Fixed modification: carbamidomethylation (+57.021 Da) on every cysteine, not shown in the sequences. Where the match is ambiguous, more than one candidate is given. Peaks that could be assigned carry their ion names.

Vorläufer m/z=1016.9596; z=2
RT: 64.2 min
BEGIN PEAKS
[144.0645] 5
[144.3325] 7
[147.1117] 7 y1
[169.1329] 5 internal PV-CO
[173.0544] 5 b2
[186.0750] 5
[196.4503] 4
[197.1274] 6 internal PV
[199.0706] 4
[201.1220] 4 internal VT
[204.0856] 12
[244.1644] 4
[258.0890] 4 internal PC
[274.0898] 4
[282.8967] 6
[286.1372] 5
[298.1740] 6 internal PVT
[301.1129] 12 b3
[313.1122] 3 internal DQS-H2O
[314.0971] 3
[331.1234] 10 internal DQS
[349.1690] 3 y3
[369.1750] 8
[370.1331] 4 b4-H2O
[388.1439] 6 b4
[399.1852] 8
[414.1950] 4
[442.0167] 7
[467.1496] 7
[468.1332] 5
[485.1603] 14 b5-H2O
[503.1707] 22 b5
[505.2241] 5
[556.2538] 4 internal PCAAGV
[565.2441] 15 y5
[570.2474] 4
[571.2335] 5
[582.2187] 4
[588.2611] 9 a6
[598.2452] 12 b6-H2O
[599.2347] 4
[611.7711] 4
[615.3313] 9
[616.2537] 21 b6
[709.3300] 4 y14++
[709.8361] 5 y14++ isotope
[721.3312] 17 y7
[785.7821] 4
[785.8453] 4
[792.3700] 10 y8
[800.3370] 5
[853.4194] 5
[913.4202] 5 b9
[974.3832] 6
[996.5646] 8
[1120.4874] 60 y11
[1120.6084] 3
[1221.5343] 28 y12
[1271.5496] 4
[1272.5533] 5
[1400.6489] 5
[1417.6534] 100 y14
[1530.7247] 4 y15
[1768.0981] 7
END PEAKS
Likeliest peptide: GDQSDIPVTPCAAGVSESDK (confidence 0.99)
Precursor mass error: -0.4 ppm
Intensity explained: 68%
Backbone bonds with an ion: 12 of 19
Protein match: Caspase-6 (CASP6, A0A671WS44)
Location: 171-190

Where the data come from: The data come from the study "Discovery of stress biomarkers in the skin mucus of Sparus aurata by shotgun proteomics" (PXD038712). The sample material stems from Sparus aurata. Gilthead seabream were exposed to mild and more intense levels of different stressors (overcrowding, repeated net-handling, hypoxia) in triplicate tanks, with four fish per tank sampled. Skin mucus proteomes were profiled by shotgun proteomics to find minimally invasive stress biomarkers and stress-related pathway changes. Protein cleavage by trypsin. Acquired on Q Exactive.